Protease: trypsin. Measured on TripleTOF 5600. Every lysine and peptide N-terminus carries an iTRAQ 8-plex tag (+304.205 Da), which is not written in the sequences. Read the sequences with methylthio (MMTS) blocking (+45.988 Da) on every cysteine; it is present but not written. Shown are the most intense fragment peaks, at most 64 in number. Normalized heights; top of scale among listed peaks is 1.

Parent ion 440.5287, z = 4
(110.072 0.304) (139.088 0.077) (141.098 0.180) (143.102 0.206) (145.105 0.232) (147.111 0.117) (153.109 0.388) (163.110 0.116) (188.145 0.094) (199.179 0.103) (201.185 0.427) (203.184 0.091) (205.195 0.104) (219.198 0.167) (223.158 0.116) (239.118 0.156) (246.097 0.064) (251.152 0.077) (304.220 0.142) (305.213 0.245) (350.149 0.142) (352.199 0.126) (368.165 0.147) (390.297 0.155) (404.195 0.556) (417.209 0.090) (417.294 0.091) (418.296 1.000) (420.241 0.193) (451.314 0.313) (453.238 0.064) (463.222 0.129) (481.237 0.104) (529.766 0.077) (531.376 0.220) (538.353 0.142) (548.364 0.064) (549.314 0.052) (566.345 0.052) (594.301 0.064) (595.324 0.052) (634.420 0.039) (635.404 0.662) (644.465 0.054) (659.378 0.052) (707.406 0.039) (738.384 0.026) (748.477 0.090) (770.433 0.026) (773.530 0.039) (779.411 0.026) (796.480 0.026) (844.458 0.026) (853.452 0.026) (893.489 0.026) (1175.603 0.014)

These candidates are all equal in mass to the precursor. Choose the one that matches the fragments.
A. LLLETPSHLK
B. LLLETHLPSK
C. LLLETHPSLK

Answer: B, LLLETHLPSK.

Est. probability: 0.99
Peak assignments: y1 at 451.314; y2 at 538.353; y3 at 635.404; y4 at 748.477; b1 at 418.296; b2 at 531.376; b3 at 644.465; y7-H2O++ at 549.314; a1 at 390.297; int(THL) at 352.199; int(LETH) at 481.237; Imm-H at 110.072; tag ion at 305.213